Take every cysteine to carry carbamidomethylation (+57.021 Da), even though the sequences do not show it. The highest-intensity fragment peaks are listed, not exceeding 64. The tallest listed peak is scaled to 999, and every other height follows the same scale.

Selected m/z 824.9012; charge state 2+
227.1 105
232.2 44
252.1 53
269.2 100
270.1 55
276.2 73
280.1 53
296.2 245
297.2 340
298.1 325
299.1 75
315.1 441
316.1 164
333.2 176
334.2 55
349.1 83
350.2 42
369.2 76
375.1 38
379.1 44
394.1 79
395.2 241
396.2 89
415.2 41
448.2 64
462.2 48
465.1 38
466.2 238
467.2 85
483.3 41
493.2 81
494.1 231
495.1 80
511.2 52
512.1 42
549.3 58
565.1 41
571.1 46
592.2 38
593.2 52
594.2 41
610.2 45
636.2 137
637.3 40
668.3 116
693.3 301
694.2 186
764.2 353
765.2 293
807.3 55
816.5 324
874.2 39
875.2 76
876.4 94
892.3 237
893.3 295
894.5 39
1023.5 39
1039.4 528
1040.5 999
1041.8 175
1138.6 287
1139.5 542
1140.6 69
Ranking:
- QGEPVVFQAGSSETGR, probability 99%
Chemical formula: C69H109N21O26; Matched intensity: 43%; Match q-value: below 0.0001; Protein match: N-acetyl-S-alkylcysteine sulfoxide monooxygenase (cmoJ, O34974); Residues: 209-224; Organism: Bacillus subtilis; Precursor neutral mass: 1647.788 Da; Stretches of unproven order: Q1-E3, P4-V5, G15-R16
Fragment assignments:
227.1 105 none
232.2 44 y2
252.1 53 none
269.2 100 none
270.1 55 none
276.2 73 none
280.1 53 none
296.2 245 none
297.2 340 b3-H2O
298.1 325 none
299.1 75 none
315.1 441 b3
316.1 164 none
333.2 176 y3
334.2 55 none
349.1 83 none
350.2 42 none
369.2 76 none
375.1 38 none
379.1 44 none
394.1 79 b4-H2O
395.2 241 b4-NH3
396.2 89 b4-NH3 isotope
415.2 41 none
448.2 64 none
462.2 48 y4
465.1 38 none
466.2 238 none
467.2 85 none
483.3 41 a5
493.2 81 b5-H2O
494.1 231 b5-NH3
495.1 80 b5-NH3 isotope
511.2 52 b5
512.1 42 none
549.3 58 y5
565.1 41 none
571.1 46 none
592.2 38 b6-H2O
593.2 52 b6-NH3
594.2 41 none
610.2 45 b6
636.2 137 y6
637.3 40 y6 isotope
668.3 116 y13^2+
693.3 301 y7
694.2 186 none
764.2 353 y8
765.2 293 none
807.3 55 none
816.5 324 none
874.2 39 none
875.2 76 none
876.4 94 none
892.3 237 y9
893.3 295 none
894.5 39 none
1023.5 39 none
1039.4 528 y10
1040.5 999 none
1041.8 175 none
1138.6 287 y11
1139.5 542 none
1140.6 69 none

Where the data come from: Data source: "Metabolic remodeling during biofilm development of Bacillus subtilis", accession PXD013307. Source organism: Bacillus subtilis subsp. subtilis NCIB 3610 = ATCC 6051 = DSM 10. Sample details: strain: NCIB 3610; material: pellicle biofilm cells; time: 28 h. The proteins had been digested by trypsin. The experiment used HCD for fragmentation. The fragment scans are low resolution (about ±0.5 m/z).